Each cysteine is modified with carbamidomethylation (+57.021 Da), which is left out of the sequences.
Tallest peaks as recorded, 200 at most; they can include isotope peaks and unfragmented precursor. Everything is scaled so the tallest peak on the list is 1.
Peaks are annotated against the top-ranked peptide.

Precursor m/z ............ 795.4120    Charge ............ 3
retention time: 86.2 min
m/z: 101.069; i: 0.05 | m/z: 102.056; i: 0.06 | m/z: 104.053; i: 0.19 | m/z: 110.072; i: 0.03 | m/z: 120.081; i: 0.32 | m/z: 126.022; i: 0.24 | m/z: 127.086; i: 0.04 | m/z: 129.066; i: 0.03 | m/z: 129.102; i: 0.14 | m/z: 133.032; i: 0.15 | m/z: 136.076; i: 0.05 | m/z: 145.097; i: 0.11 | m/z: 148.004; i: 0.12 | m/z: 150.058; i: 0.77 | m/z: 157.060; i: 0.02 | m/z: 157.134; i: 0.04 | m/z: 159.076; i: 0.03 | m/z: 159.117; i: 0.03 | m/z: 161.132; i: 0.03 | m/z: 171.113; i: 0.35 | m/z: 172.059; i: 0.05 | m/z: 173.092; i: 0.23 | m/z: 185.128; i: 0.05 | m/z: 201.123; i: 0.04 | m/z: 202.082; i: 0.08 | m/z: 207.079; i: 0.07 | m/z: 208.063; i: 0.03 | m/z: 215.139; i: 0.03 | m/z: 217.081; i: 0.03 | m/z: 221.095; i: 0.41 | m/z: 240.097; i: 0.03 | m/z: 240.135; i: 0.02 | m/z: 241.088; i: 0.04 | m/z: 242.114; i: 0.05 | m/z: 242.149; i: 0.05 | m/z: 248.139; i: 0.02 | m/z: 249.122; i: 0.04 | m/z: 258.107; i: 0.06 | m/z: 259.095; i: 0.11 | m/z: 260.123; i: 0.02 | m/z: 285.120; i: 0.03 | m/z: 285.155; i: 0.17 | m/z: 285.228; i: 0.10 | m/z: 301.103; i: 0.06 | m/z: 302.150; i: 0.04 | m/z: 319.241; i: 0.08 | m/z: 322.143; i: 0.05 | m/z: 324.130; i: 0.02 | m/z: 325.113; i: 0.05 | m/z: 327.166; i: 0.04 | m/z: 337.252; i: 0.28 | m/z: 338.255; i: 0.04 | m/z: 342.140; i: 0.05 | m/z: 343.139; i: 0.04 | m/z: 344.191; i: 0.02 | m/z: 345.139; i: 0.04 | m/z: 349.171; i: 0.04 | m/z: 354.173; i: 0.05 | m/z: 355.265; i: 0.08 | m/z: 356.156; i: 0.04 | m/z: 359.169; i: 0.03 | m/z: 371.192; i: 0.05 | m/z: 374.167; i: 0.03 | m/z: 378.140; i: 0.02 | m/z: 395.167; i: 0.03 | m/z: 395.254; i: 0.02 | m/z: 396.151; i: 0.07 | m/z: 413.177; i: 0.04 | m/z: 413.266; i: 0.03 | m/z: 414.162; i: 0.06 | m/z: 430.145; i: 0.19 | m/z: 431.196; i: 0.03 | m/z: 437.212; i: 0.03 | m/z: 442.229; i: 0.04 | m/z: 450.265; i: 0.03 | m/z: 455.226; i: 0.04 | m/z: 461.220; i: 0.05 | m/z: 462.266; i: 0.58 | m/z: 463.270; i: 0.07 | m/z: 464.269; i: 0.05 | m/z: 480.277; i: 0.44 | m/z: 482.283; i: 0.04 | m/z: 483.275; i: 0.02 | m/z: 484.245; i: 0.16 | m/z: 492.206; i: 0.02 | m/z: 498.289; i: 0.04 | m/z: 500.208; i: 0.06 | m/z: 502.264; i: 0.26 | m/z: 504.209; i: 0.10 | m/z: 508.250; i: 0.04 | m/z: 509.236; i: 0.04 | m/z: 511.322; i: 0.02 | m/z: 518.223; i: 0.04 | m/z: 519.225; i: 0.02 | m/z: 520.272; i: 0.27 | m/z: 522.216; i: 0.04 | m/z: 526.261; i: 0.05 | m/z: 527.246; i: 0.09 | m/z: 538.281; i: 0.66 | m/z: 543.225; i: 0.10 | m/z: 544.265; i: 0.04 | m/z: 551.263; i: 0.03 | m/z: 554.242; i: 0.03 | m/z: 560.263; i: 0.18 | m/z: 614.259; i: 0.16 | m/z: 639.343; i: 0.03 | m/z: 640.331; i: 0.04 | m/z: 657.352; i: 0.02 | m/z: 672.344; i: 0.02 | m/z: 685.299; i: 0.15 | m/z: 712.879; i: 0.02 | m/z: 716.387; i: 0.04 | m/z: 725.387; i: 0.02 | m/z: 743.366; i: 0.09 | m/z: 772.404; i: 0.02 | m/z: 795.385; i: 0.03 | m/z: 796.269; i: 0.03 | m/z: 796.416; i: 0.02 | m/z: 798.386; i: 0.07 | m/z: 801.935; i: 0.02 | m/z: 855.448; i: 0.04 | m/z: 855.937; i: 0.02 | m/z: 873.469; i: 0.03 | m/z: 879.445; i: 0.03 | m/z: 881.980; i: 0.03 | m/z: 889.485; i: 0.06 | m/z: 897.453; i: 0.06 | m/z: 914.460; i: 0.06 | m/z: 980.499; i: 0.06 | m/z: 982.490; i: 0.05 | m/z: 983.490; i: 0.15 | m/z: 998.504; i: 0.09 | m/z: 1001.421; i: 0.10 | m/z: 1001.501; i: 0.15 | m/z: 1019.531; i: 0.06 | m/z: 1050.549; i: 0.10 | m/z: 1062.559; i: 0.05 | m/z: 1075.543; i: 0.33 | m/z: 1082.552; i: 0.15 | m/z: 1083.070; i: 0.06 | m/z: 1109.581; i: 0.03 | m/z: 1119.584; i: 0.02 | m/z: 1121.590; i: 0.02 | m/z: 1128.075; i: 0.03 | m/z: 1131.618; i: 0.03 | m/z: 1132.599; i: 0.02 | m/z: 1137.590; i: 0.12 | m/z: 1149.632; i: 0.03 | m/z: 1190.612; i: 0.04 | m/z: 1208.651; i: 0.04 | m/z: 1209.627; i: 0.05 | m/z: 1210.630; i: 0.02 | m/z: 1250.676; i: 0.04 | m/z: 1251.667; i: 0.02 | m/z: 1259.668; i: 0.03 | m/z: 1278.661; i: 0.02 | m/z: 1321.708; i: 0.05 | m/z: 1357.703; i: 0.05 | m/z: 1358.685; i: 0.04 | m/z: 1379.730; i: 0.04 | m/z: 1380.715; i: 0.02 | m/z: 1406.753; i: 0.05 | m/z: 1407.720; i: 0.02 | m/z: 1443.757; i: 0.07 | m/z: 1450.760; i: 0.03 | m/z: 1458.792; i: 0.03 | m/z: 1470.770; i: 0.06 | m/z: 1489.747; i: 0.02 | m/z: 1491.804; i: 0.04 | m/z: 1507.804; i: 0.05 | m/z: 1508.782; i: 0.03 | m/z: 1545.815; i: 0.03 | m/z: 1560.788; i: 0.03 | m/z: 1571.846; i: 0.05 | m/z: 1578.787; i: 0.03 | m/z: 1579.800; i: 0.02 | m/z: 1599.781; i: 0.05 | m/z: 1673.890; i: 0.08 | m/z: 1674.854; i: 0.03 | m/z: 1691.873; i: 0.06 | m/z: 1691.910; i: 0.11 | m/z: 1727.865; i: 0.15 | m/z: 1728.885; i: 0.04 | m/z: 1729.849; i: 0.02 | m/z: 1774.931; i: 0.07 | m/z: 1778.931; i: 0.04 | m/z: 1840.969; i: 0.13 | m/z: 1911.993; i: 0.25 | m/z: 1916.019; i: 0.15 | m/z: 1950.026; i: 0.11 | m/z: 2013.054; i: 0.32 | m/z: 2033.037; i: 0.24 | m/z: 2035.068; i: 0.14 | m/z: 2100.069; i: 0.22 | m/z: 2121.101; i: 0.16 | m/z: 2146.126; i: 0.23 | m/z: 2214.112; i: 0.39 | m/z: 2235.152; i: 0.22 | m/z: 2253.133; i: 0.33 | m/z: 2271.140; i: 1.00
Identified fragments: y(1)+ +M at 150.058, y(2)+ +A at 221.095, y(3)+ +T at 322.143, y(11)+ at 1357.703, y(12)+ +L at 1470.770, y(14)+ +QE at 1727.865, y(15)+ +I at 1840.969, y(16)+ +A at 1911.993, y(17)+ +T at 2013.054, y(18)+ +S at 2100.069, y(18)++ at 1050.549, y(19)+ +N at 2214.112, y(20)+ +G at 2271.140, b(2)+ +IG at 171.113, b(3)+ +N at 285.155, b(6)+ +STA at 544.265, b(7)+ +I at 657.352, b(9)+ +QE at 914.460, b(13)+ at 1458.792, b(17)+ at 1916.019, b(19)++ +FT at 1082.552, b(20)+ +A at 2235.152, y(14)-H2O++ at 855.448, y(14)-NH3++ at 855.937, y(17)-NH3++ at 998.504, y(20)-H2O+ at 2253.133, b(4)-H2O+ at 354.173, b(5)-H2O+ at 455.226, b(6)-H2O+ at 526.261, b(6)-NH3+ at 527.246, b(7)-H2O+ at 639.343, b(7)-NH3+ at 640.331, b(19)-H2O+ at 2146.126, b(20)-NH3++ at 1109.581, internal TA-CO at 145.097, internal AI-CO at 157.134, internal TA at 173.092, internal AI at 185.128, internal IS at 201.123, internal NS at 202.082, internal SE at 217.081, internal QE-H2O at 240.097, internal STA-H2O at 242.114, internal IQ at 242.149, internal FT at 249.122, internal QE at 258.107, internal STA at 260.123, internal SEQ at 345.139, internal IQE at 371.192, internal NSTA at 374.167, internal AIQE at 442.229, internal SEQF at 492.206, immonium E at 102.056, immonium M at 104.053, immonium F at 120.081
Interpretation: IGNSTAIQELFKRISEQFTAM
Confidence: secure
Could also be: none
Calculated mass: 2383.2206 Da
Matched intensity: 42%
Cleavages seen: 14 of 20
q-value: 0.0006
Order not shown by the fragments: Q8-E9, F11-R13, I14-Q17

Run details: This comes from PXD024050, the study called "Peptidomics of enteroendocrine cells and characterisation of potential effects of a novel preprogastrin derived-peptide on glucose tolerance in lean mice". Source organism: Mus musculus. Protease: none. Spectra from Q Exactive.